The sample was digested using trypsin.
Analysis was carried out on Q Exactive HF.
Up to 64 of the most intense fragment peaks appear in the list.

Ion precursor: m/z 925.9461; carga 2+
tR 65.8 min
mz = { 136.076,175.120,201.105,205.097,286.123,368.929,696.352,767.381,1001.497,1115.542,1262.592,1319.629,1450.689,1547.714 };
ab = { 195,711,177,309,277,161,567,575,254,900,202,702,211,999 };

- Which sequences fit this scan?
  FGVPMGFGGPHAGYMAVR, probability 99%

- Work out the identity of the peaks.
  imm Y = 136.076; y1 = 175.120; b2 = 205.097; int PMG = 286.123; y6 = 696.352; y7 = 767.381; y9 = 1001.497; y11 = 1115.542; y12 = 1262.592; y13 = 1319.629; y14 = 1450.689; y15 = 1547.714

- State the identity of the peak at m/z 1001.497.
  m/z 1001.497 is due to y9, that is, the last 9 residues (PHAGYMAVR), charge 1+.